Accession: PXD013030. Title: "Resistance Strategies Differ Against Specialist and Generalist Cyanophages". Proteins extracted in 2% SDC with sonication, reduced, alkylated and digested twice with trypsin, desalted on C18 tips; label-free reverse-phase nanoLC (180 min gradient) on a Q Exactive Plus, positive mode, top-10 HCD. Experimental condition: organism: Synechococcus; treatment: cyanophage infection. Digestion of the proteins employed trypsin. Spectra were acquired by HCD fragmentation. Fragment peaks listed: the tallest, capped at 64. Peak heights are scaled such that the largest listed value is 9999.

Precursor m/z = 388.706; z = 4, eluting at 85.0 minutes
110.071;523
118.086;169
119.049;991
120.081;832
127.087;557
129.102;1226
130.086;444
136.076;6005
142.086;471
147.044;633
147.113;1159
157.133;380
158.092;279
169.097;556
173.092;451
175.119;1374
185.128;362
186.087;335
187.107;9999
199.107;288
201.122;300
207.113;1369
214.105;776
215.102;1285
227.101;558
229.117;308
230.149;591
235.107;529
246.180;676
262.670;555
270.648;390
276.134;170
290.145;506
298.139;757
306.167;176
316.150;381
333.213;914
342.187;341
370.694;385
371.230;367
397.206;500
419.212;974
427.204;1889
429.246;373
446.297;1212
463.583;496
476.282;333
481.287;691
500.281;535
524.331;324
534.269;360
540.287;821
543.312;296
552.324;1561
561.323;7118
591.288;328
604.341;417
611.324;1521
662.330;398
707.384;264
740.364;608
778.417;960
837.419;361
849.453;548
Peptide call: YANRPLPEALHDR (0.99)
Modified residues: none | Elemental formula: C68H106N22O20 | Monoisotopic mass: 1550.7954 Da | Share of listed intensity explained: 33% | Bond coverage: 9 of 12 | Observed mass: 1550.795 Da
Fragment ions: 110.071 imm H, 136.076 imm Y, 158.092 y1-NH3, 175.119 y1, 207.113 a2, 214.105 y3++, 235.107 b2, 270.648 y4++, 290.145 y2, 298.139 PEA internal, 306.167 y5++, 342.187 ANR internal, 419.212 y7++, 427.204 y3, 463.583 y12+++, 481.287 NRPL internal, 540.287 y4, 611.324 y5, 740.364 y6, 837.419 y7